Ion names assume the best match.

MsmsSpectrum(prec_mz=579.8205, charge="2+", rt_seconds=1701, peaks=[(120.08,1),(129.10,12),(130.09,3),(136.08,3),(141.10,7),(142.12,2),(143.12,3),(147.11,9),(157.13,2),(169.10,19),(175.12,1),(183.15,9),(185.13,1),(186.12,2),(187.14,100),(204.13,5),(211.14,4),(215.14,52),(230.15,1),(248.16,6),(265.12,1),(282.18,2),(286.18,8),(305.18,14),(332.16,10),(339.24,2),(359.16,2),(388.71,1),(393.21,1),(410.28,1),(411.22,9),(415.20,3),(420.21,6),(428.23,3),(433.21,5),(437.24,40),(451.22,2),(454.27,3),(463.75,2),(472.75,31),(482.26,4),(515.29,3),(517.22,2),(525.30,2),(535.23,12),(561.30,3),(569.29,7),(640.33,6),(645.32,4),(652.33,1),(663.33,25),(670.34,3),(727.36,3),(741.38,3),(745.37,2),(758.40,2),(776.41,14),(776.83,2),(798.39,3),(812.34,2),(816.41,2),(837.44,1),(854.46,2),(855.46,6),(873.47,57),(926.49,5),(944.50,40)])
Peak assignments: 147.11 is y1+ +K, 204.13 is y2+ +G, 305.18 is y3+ +T, 420.21 is y4+ +D, 535.23 is y5+ +D, 663.33 is y6+ +K, 776.41 is y7+ +I, 388.71 is y7++, 873.47 is y8+ +P, 437.24 is y8++, 944.50 is y9+ +A, 472.75 is y9++, 215.14 is b2+ +TI, 286.18 is b3+ +A, 854.46 is b8+, 129.10 is y1-H2O+, 130.09 is y1-NH3+, 186.12 is y2-H2O+, 517.22 is y5-H2O+, 645.32 is y6-H2O+, 758.40 is y7-H2O+, 855.46 is y8-H2O+, 428.23 is y8-H2O++, 926.49 is y9-H2O+, 463.75 is y9-H2O++, 187.14 is a2+, 141.10 is int AP-CO, 157.13 is int IA-CO, 169.10 is int AP, 183.15 is int PI-CO, 185.13 is int IA, 211.14 is int PI, 282.18 is int IAP, 339.24 is int PIK, 359.16 is int KDD, 410.28 is int APIK, 454.27 is int PIKD, 569.29 is int PIKDD, 670.34 is int PIKDDT
First choice: TIAPIKDDTGK (prob. 0.99)
PTMs: none | Monoisotopic mass: 1157.6292 Da | Precursor mass error: -2.4 ppm | Bonds covered: 9 of 10 | From protein: non-specific serine/threonine protein kinase (AXG93_2587s1380, A0A176WSA1) | Taxon: Marchantia polymorpha | Precursor neutral mass: 1157.626 Da | Specificity: one end was not made by the enzyme | Order not fixed by the main ion series: T1-I2

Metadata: Species: Marchantia polymorpha. Protease for the digest: trypsin. Fragment spectra were generated by HCD and measured on Orbitrap Exploris 480.